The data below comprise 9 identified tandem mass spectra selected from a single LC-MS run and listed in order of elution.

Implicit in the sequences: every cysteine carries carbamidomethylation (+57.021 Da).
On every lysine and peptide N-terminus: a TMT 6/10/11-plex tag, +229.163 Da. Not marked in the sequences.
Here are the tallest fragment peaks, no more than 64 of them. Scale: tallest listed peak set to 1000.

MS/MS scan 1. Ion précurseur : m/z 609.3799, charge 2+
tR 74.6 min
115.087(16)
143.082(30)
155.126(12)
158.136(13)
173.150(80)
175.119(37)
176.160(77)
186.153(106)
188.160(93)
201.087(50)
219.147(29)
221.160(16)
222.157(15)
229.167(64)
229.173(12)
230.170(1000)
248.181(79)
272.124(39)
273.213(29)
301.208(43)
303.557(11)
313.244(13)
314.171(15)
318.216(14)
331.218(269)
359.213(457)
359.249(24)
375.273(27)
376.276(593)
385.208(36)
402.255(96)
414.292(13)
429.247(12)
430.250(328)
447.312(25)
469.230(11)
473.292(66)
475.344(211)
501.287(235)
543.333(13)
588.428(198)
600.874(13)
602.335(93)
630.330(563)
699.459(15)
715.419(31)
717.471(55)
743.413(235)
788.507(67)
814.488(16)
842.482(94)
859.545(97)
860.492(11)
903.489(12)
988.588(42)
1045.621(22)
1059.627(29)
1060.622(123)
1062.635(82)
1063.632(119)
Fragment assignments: 376.276 [y1+ +K] | 475.344 [y2+ +V] | 588.428 [y3+ +L] | 717.471 [y4+ +E] | 788.507 [y5+ +A] | 859.545 [y6+ +A] | 359.213 [b1+ +E] | 430.250 [b2+ +A] | 501.287 [b3+ +A] | 630.330 [b4+ +E] | 743.413 [b5+ +L] | 842.482 [b6+ +V] | 359.249 [y1-NH3+] | 699.459 [y4-H2O+] | 331.218 [a1+] | 402.255 [a2+] | 473.292 [a3+] | 602.335 [a4+] | 715.419 [a5+] | 814.488 [a6+] | 115.087 [AA-CO internal] | 143.082 [AA internal] | 201.087 [AE internal] | 272.124 [AAE internal] | 314.171 [AEL internal] | 385.208 [AAEL internal] | 230.170 [cleaved tag]
Candidates:
  EAAELVK, 99%
Termini: one end was not made by the enzyme

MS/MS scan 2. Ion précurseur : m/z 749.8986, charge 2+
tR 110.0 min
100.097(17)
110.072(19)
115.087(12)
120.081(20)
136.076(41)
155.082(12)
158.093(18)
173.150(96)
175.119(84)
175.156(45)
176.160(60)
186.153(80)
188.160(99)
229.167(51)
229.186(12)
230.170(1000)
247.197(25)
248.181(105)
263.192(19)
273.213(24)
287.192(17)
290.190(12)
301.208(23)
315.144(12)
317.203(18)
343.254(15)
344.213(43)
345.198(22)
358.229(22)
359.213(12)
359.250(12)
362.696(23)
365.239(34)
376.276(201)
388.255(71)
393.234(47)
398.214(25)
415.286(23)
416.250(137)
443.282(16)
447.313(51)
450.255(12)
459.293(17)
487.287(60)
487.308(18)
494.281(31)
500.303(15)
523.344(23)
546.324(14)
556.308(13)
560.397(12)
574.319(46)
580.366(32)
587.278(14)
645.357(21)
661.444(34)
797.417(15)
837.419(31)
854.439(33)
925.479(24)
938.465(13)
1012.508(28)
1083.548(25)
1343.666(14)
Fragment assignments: 376.276 [y1+ +K] | 523.344 [y2+ +F] | 580.366 [y3+ +G] | 797.417 [y5+ +GC] | 854.439 [y6+ +G] | 925.479 [y7+ +A] | 1012.508 [y8+ +S] | 1083.548 [y9+ +A] | 416.250 [b1+ +W] | 487.287 [b2+ +A] | 574.319 [b3+ +S] | 645.357 [b4+ +A] | 359.250 [y1-NH3+] | 837.419 [y6-NH3+] | 556.308 [b3-H2O+] | 388.255 [a1+] | 459.293 [a2+] | 546.324 [a3+] | 120.081 [Imm-F] | 230.170 [cleaved tag]
Candidates:
  WASAGGCGFK, 99%
Protein match: Small ribosomal subunit protein uS11c (rps11, Q4G348); Termini: one end was not made by the enzyme

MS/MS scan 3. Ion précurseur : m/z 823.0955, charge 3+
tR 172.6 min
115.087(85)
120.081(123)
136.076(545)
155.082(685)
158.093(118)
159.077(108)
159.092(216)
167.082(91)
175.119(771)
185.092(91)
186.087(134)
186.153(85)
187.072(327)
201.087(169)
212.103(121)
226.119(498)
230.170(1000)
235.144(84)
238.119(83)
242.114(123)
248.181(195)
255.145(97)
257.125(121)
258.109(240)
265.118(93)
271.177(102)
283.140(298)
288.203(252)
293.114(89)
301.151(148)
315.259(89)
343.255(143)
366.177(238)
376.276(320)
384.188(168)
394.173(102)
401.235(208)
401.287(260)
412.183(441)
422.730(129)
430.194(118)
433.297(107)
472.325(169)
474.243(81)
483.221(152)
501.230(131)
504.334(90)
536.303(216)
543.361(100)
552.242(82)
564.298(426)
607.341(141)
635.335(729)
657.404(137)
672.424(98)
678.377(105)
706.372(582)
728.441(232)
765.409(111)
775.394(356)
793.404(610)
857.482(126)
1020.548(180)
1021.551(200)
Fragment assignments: 175.119 [y1+ +R] | 288.203 [y2+ +L] | 401.287 [y3+ +L] | 472.325 [y4+ +A] | 543.361 [y5+ +A] | 657.404 [y6+ +N] | 728.441 [y7+ +A] | 857.482 [y8+ +E] | 1020.548 [y9+ +Y] | 401.235 [b2+ +GN] | 564.298 [b3+ +Y] | 635.335 [b4+ +A] | 706.372 [b5+ +A] | 793.404 [b6+ +S] | 158.093 [y1-NH3+] | 271.177 [y2-NH3+] | 775.394 [b6-H2O+] | 536.303 [a3+] | 607.341 [a4+] | 678.377 [a5+] | 765.409 [a6+] | 155.082 [PG internal] | 159.077 [AS internal] | 167.082 [SP-H2O internal] | 185.092 [SP internal] | 186.087 [AN internal] | 187.072 [GE internal] | 201.087 [EA internal] | 226.119 [PGA internal] | 242.114 [SPG internal] | 257.125 [ANA internal] | 258.109 [AGE internal] | 265.118 [YE-CO internal] | 283.140 [PGAG internal] | 293.114 [YE internal] | 412.183 [PGAGE internal] | 483.221 [PGAGEA internal] | 136.076 [Imm-Y] | 230.170 [cleaved tag] | 1021.551 [y9+ isotope]
Candidates:
  GNYAASPGAGEAAVYEANAALLR at M+2, 99%
Protein match: UTP-monosaccharide-1-phosphate uridylyltransferase (EMIHUDRAFT_454930, R1FUT0)

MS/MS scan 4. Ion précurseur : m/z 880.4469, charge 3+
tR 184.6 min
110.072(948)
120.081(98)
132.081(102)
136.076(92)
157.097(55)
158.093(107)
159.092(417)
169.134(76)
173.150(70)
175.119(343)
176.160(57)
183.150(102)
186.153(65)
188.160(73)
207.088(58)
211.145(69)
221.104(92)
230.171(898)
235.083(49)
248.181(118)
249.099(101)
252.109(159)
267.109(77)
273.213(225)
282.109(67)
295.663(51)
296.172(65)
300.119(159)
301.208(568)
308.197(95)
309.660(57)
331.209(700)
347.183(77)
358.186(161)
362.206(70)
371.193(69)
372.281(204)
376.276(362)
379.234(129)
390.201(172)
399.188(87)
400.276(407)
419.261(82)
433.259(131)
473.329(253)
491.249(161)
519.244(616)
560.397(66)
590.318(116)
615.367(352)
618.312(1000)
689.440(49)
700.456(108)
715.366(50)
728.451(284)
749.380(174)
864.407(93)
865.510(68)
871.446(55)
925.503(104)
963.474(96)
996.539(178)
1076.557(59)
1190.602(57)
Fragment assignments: 175.119 [y1+ +R] | 331.209 [y3+ +GV] | 749.380 [y7+] | 864.407 [y8+ +D] | 963.474 [y9+ +V] | 1076.557 [y10+ +L] | 1190.602 [y11+ +N] | 390.201 [b1+ +C] | 519.244 [b2+ +E] | 618.312 [b3+ +V] | 715.366 [b4+ +P] | 925.503 [b6+ +PL] | 996.539 [b7+ +A] | 158.093 [y1-NH3+] | 362.206 [a1+] | 491.249 [a2+] | 590.318 [a3+] | 157.097 [GV internal] | 183.150 [PL-CO internal] | 211.145 [PL internal] | 249.099 [EH-H2O internal] | 252.109 [HN internal] | 267.109 [EH internal] | 308.197 [PPL internal] | 379.234 [PPLA internal] | 110.072 [Imm-H] | 159.092 [Imm-W] | 230.171 [cleaved tag]
Candidates:
  CEVPPLAWEHNLVDTTTDGVR at M+1, 99%
Protein match: C2 domain-containing protein (EMIHUDRAFT_111026, R1FHL7)

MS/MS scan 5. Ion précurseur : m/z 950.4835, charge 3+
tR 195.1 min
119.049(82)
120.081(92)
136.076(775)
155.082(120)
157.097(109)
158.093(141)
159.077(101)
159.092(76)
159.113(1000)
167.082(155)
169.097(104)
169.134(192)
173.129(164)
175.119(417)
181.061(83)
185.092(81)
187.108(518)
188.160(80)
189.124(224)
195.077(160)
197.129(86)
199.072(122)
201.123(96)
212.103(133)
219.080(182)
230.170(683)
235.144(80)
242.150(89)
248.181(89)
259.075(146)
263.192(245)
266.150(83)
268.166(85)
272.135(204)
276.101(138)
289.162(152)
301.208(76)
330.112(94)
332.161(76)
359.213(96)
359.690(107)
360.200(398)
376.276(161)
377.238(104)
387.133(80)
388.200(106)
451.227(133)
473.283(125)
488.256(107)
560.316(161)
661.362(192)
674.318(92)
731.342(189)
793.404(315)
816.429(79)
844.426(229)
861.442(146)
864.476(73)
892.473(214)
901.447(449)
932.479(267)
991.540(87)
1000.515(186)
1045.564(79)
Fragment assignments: 175.119 [y1+ +R] | 289.162 [y2+ +N] | 360.200 [y3+ +A] | 473.283 [y4+ +I] | 560.316 [y5+ +S] | 661.362 [y6+ +T] | 861.442 [y8+ +AE] | 932.479 [y9+ +A] | 1045.564 [y10+ +I] | 359.213 [b1+ +E] | 488.256 [b2+ +E] | 674.318 [b4+ +EG] | 731.342 [b5+ +G] | 844.426 [b6+ +L] | 901.447 [b7+ +G] | 1000.515 [b8+ +V] | 158.093 [y1-NH3+] | 272.135 [y2-NH3+] | 816.429 [a6+] | 242.150 [GAI internal] | 276.101 [M(ox)AG internal] | 230.170 [cleaved tag]
Candidates:
  EEEGGLGVESLQM(ox)AGAIAAETSIANR at M+1, 99%

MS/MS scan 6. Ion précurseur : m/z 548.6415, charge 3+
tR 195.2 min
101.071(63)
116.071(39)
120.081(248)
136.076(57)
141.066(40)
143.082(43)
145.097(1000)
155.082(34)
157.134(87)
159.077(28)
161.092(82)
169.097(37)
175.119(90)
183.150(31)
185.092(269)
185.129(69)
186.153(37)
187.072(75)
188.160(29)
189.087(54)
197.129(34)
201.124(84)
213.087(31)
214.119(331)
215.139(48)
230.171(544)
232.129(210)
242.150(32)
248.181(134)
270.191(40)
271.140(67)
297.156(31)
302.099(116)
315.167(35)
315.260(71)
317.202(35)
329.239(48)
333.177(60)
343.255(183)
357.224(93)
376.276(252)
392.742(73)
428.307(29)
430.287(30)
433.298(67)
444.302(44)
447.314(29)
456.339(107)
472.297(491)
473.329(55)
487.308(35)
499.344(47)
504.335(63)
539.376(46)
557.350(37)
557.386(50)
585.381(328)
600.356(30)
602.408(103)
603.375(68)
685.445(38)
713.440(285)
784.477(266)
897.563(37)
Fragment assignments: 175.119 [y1+ +R] | 343.255 [b1+ +L] | 456.339 [b2+ +L] | 585.381 [b3+ +E] | 713.440 [b4+ +Q] | 784.477 [b5+ +A] | 270.191 [y2-H2O+] | 315.260 [a1+] | 557.386 [a3+] | 685.445 [a4+] | 101.071 [Imm-Q] | 230.171 [cleaved tag]
Candidates:
  LLEQAEELEALR at M+1, 90%
Protein match: Uncharacterized protein (EMIHUDRAFT_100546, R1CU27)

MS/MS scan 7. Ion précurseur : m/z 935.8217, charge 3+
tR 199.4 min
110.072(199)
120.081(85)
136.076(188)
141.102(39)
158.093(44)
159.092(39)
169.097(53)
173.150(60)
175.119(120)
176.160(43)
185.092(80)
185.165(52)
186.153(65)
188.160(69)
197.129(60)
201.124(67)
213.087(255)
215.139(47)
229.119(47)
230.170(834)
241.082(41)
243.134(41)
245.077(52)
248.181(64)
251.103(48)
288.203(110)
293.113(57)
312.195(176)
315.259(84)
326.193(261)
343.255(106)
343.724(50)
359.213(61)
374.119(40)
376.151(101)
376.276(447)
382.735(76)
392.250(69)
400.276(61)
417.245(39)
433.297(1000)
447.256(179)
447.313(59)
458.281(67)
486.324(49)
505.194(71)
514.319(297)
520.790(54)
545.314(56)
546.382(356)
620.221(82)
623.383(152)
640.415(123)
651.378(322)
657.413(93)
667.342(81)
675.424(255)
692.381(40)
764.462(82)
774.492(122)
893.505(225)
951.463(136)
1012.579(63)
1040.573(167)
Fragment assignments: 376.276 [y1+ +K] | 433.297 [y2+ +G] | 546.382 [y3+ +I] | 675.424 [y4+ +E] | 774.492 [y5+ +V] | 343.255 [b1+ +I] | 400.276 [b2+ +G] | 514.319 [b3+ +N] | 651.378 [b4+ +H] | 326.193 [b4++] | 764.462 [b5+ +I] | 382.735 [b5++] | 893.505 [b6+ +E] | 447.256 [b6++] | 1040.573 [b7+ +F] | 520.790 [b7++] | 657.413 [y4-H2O+] | 315.259 [a1+] | 486.324 [a3+] | 623.383 [a4+] | 1012.579 [a7+] | 185.092 [PD-CO internal] | 201.124 [VE-CO internal] | 213.087 [PD internal] | 215.139 [IE-CO internal] | 229.119 [VE internal] | 243.134 [IE internal] | 245.077 [ED internal] | 293.113 [YE internal] | 374.119 [EDE internal] | 376.151 [PDY internal] | 505.194 [PDYE internal] | 620.221 [PDYED internal] | 110.072 [Imm-H] | 120.081 [Imm-F] | 136.076 [Imm-Y] | 230.170 [cleaved tag]
Candidates:
  IGNHIEFPDYEDEELVEIGK at M+1, 99%
Protein match: AAA+ ATPase domain-containing protein (EMIHUDRAFT_351387, R1FUU7)

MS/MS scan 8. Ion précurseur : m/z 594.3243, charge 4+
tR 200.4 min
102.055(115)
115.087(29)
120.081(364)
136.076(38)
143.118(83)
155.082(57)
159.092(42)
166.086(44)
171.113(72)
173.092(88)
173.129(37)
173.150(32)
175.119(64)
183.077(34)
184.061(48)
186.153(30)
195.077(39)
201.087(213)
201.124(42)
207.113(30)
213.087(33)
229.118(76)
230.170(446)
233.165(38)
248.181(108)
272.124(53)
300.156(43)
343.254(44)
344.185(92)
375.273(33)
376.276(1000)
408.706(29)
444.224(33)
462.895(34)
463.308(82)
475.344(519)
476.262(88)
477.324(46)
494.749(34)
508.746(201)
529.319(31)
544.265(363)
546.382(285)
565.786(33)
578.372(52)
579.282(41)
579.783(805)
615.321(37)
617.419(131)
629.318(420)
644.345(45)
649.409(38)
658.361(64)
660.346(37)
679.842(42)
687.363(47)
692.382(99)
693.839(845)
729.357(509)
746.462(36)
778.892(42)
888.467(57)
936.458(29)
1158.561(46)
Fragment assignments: 376.276 [y1+ +K] | 475.344 [y2+ +V] | 546.382 [y3+ +A] | 617.419 [y4+ +A] | 746.462 [y5+ +E] | 687.363 [b4+] | 344.185 [b4++] | 408.706 [b5++ +E] | 444.224 [b6++ +A] | 508.746 [b7++ +E] | 544.265 [b8++ +A] | 1158.561 [b9+ +A] | 579.783 [b9++] | 629.318 [b10++ +V] | 693.839 [b11++ +E] | 729.357 [b12++ +A] | 778.892 [b13++ +V] | 143.118 [AV-CO internal] | 171.113 [AV internal] | 173.092 [EA-CO internal] | 183.077 [EA-H2O internal] | 201.087 [EA internal] | 201.124 [VE-CO internal] | 229.118 [VE internal] | 272.124 [AEA internal] | 300.156 [AVE internal] | 102.055 [Imm-E] | 230.170 [cleaved tag]
Candidates:
  RDADEAEAAVEAVAEAAVK at M+1, 99%
Protein match: Uncharacterized protein (EMIHUDRAFT_453644, R1BB58)

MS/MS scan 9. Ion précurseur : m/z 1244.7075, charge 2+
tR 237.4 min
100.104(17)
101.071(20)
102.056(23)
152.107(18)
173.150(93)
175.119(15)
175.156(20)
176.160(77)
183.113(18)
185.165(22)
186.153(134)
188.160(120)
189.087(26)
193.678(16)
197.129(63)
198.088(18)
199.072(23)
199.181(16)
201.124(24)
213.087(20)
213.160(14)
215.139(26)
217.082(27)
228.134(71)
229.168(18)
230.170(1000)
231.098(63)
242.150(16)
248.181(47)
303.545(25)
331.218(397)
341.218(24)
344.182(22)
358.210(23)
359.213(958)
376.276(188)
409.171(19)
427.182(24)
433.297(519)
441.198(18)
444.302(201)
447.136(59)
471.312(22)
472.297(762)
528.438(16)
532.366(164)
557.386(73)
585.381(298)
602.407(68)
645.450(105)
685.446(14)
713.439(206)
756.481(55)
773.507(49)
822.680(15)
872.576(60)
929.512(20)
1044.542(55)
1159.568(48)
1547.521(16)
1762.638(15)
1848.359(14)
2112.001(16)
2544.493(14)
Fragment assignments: 376.276 [y1+ +K] | 433.297 [y2+ +G] | 532.366 [y3+ +V] | 645.450 [y4+ +L] | 773.507 [y5+ +Q] | 872.576 [y6+ +V] | 359.213 [b1+ +E] | 472.297 [b2+ +L] | 585.381 [b3+ +L] | 713.439 [b4+ +Q] | 929.512 [b6+ +SE] | 1044.542 [b7+ +D] | 1159.568 [b8+ +D] | 756.481 [y5-NH3+] | 331.218 [a1+] | 444.302 [a2+] | 557.386 [a3+] | 685.446 [a4+] | 185.165 [IV-CO internal] | 189.087 [SE-CO internal] | 197.129 [LT-H2O internal] | 199.072 [SE-H2O internal] | 213.087 [TE-H2O internal] | 213.160 [IV internal] | 215.139 [LT internal] | 217.082 [SE internal] | 228.134 [VQ internal] | 231.098 [TE internal] | 242.150 [LQ internal] | 341.218 [IVQ internal] | 344.182 [LTE internal] | 447.136 [SEDD internal] | 101.071 [Imm-Q] | 102.056 [Imm-E] | 230.170 [cleaved tag]
Candidates:
  ELLQSEDDLTEIVQLVGK at M+1, 99%

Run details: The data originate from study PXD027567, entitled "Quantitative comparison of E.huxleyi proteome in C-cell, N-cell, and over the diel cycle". Species sampled: Emiliania huxleyi. Digestion was done with trypsin. Which instrument and fragmentation? Q Exactive HF and HCD.